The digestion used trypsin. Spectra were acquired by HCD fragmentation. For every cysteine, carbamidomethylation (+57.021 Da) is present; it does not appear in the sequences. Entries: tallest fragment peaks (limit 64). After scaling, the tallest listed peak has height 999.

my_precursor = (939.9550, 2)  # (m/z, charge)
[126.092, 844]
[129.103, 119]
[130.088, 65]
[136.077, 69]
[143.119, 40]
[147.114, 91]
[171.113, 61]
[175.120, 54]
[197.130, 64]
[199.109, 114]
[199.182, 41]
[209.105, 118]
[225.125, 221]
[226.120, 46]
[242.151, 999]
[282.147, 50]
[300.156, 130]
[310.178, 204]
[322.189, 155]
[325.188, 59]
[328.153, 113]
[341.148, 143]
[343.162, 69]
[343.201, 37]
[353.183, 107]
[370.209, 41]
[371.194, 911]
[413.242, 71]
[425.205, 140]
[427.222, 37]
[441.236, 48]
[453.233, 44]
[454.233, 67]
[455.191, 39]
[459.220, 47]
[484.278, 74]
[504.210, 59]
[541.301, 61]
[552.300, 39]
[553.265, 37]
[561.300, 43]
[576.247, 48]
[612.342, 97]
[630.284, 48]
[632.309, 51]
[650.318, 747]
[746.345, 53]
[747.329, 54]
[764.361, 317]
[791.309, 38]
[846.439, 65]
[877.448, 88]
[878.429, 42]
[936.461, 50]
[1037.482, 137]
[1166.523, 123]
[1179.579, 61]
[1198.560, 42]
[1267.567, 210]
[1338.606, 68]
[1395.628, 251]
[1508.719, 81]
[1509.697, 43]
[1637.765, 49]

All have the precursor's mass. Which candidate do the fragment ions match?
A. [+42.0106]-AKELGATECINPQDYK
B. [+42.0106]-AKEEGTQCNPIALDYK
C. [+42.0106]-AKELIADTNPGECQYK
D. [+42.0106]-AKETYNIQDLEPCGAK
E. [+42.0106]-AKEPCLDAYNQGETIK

Answer: A, [+42.0106]-AKELGATECINPQDYK.

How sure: strong, 95%
Marked peaks: 147.114 (y1), 310.178 (y2), 425.205 (y3), 553.265 (y4), 650.318 (y5), 764.361 (y6), 877.448 (y7), 1037.482 (y8), 1166.523 (y9), 1267.567 (y10), 1338.606 (y11), 1395.628 (y12), 1508.719 (y13), 1637.765 (y14), 242.151 (b2), 371.194 (b3), 484.278 (b4), 541.301 (b5), 612.342 (b6), 129.103 (y1-H2O), 130.088 (y1-NH3), 632.309 (y5-H2O), 746.345 (y6-H2O), 747.329 (y6-NH3), 225.125 (b2-NH3), 353.183 (b3-H2O), 343.201 (a3), 143.119 (int. LG-CO), 171.113 (int. LG), 226.120 (int. PQ), 282.147 (int. ELG-H2O), 300.156 (int. ELG), 325.188 (int. INP), 341.148 (int. PQD), 455.191 (int. NPQD), 504.210 (int. PQDY), 136.077 (immonium Y)